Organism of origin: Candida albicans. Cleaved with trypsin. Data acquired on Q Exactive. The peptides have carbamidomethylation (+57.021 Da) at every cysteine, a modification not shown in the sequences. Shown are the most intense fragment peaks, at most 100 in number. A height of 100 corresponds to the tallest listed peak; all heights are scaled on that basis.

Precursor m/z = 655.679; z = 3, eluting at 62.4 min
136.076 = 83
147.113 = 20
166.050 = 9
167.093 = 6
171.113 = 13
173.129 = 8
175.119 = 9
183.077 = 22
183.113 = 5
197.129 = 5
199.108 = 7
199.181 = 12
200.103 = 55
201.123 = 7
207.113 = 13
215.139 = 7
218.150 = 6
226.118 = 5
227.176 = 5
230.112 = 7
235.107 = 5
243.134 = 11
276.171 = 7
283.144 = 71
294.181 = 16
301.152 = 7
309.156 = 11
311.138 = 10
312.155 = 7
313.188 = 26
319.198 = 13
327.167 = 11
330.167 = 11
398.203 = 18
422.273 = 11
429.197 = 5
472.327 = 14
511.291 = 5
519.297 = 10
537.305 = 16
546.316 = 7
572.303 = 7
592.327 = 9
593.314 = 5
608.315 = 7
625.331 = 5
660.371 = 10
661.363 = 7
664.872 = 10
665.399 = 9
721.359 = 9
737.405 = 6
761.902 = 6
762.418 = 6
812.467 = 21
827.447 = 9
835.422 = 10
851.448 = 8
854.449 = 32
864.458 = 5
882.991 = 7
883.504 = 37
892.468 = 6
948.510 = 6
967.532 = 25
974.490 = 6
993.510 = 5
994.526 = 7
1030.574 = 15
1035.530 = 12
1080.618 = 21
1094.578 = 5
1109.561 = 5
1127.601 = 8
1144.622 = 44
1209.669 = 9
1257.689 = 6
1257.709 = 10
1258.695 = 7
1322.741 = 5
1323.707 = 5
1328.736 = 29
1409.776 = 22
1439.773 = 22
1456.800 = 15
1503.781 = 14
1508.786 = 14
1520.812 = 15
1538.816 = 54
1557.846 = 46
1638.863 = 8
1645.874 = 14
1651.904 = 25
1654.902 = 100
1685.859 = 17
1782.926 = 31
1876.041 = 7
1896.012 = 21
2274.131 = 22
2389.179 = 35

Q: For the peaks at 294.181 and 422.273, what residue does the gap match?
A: The gap comes to 128.092. The residue that fits is lysine (K), residue mass 128.095.

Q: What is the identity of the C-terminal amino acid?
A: Lysine (K)

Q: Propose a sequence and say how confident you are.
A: {"YFPTQALNFAFKDKFK": 0.99}

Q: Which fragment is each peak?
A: y_1 (147.113); y_2 (294.181); y_3 (422.273); y_4 (537.305); y_5 (665.399); y_6 (812.467); y_7 (883.504); y_8 (1030.574); y_9 (1144.622); y_10 (1257.689); y_11 (1328.736); y_11(2+) (664.872); y_12 (1456.800); y_13 (1557.846); y_14 (1654.902); b_2 (311.138); y_2-18 (276.171); y_4-18 (519.297); y_12-17 (1439.773); a_2 (283.144); internal-TQA (301.152); internal-PTQ-18 (309.156); internal-QAL (313.188); internal-PTQ (327.167); internal-PTQA (398.203); internal-PTQAL (511.291); internal-PTQALN (625.331); imm Y (136.076); y_10 13C (1258.695)